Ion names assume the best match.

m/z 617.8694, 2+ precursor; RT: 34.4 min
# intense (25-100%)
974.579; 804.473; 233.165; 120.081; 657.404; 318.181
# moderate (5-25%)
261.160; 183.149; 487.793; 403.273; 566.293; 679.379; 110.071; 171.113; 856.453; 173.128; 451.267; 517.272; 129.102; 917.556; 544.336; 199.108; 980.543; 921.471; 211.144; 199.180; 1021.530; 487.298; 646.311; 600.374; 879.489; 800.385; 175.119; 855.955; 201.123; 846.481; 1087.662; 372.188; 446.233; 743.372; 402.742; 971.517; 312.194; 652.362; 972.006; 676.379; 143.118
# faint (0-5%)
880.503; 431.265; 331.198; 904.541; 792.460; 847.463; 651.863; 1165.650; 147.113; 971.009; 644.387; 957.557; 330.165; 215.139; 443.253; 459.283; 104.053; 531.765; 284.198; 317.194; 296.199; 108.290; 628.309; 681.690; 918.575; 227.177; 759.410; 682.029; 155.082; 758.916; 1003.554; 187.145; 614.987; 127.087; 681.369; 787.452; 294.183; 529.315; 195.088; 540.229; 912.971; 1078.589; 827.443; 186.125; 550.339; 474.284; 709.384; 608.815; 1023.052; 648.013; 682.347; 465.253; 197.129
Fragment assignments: 147.113: y1, 331.198: y3, 487.298: y4, 657.404: y6, 804.473: y7, 402.742: y7^2+, 917.556: y8, 459.283: y8^2+, 974.579: y9, 487.793: y9^2+, 1087.662: y10, 544.336: y10^2+, 261.160: b2, 318.181: b3, 431.265: b4, 904.541: b8, 129.102: y1-18, 787.452: y7-17, 957.557: y9-17, 233.165: a2, 403.273: a4, 143.118: internal LG-28, 171.113: internal LG, 284.198: internal LGL, 474.284: internal FGIR, 120.081: imm. F
Ranked matches:
#1 FLGLFGIRPSK (0.99)
Modified residues: none; Calculated mass: 1233.7234 Da; Explained intensity: 56%; Protein's organism: Akkermansia muciniphila; Measured neutral mass: 1233.724 Da
Likely interfering peptide: TPIITVMGHVDHGKTSLLDYIR (4+), giving 175.119: y1, 199.108: b2, 312.194: b3, 451.267: y3, 566.293: y4, 679.379: y5, 792.460: y6, 879.489: y7, 980.543: y8, 1165.650: y10

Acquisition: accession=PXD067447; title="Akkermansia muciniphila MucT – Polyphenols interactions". Sample from Akkermansia muciniphila ATCC BAA-835. Sample details: strain: MucT (ATCC BAA-835); material: cells; medium: basal medium; treatment: vehicle control; time: 12 h. Proteolysis was carried out with trypsin. Instrument and fragmentation method: Orbitrap Exploris 480, HCD.